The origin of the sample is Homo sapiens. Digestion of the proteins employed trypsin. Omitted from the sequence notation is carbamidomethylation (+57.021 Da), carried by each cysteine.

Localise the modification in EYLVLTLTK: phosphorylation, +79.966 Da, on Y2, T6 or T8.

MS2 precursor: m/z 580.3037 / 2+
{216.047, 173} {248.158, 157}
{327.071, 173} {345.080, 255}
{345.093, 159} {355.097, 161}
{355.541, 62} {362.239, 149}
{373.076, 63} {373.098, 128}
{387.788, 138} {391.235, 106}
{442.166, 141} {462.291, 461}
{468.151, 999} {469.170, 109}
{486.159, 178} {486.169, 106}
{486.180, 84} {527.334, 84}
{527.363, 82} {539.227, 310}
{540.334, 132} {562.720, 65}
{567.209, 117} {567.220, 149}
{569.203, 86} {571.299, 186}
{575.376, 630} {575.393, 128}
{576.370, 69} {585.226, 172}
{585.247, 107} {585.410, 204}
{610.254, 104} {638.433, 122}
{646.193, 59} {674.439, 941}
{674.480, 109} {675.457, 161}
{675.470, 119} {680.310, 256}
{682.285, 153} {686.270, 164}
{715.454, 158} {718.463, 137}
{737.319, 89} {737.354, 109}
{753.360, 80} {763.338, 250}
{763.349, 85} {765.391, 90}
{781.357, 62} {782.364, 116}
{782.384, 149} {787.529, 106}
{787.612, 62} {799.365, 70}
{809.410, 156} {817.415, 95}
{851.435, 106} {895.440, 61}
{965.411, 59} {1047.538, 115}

y4 at 462.291, y5 at 575.376 and y6 at 674.439 will fit Y2 but will not fit T6. Checked against y4 at 462.291, y5 at 575.376 and y6 at 674.439: Y2 fits, no fit for T8. Site = Y2; peptide = EY[Phospho]LVLTLTK.

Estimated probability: 99%
Peak identities: 468.151: b3-H2O, 674.439: y6, 575.376: y5, 462.291: y4, 680.310: b5-H2O, 345.080: a2, 571.299: precursor-H2O++, 486.159: b3, 585.226: b4, 248.158: y2, 567.220: b4-H2O, 787.529: y7, 799.365: b6, 373.076: b2, 781.357: b6-H2O